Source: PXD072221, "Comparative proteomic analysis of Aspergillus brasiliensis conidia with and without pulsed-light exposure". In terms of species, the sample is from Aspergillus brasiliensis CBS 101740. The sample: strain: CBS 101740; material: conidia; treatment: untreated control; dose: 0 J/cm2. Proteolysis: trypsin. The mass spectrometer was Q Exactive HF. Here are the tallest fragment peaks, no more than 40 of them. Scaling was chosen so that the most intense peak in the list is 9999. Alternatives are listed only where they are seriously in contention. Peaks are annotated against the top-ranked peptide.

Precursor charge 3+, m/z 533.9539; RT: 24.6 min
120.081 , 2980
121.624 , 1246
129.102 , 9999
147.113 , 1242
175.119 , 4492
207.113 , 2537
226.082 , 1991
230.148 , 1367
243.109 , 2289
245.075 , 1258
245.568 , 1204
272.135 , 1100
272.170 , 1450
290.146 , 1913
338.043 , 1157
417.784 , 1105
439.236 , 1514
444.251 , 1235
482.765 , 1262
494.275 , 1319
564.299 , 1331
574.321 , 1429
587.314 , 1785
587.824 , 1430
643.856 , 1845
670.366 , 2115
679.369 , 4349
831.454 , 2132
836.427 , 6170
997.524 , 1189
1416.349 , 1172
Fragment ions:
y1+ +R: 175.119
y2+ +D: 290.146
y9++: 587.314
y10++ +I: 643.856
y11++ +A: 679.369
b2+ +NQ: 243.109
y2-H2O+: 272.135
y11-H2O++: 670.366
b2-NH3+: 226.082
Peptide candidates: {"NQAIEIIEKRDDR": "probable, 90%"}
Modified residues: none
Chemical formula: C66H114N22O24
Precursor error: +1.4 ppm
Share of listed intensity explained: 32%
Taxon: Aspergillus brasiliensis
Precursor neutral mass: 1598.840 Da
Residues whose order the peaks leave open: N1-Q2, E5-D11